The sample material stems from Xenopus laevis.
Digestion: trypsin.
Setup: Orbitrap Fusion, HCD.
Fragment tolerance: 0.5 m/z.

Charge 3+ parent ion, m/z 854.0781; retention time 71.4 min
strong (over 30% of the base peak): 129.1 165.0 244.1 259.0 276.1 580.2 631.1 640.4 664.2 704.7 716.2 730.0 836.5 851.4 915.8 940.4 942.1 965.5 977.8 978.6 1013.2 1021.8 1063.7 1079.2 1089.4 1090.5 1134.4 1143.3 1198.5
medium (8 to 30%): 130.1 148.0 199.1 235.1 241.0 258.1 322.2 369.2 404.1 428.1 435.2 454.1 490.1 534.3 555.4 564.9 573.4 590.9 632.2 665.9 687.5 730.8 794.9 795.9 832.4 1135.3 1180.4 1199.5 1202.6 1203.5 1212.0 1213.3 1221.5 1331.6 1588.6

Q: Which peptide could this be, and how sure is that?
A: M[Oxidation]QQNIVELEEQLEEEEAARQK [confident, 99%]

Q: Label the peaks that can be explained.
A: y16 2+ = 965.5 | y18 2+ = 1079.2 | y19 2+ or b19 2+ = 1143.3 | b2 = 276.1 | y15 2+ = 915.8 | y9 = 1089.4 | y14 2+ = 851.4 | b5 = 631.1 | y9 M+1 = 1090.5 | y17 2+ = 1021.8 | y1-H2O = 129.1 | y2-NH3 or b2-H2O = 258.1 | y5 = 573.4 | y13 2+ = 794.9 | y10 = 1202.6 | y12 2+ = 730.8 | b5 M+1 = 632.2 | y10 M+1 = 1203.5 | b3 = 404.1 | y13 = 1588.6 | a4 = 490.1 | y11 2+ = 665.9

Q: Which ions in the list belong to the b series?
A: b2, b3 and b5.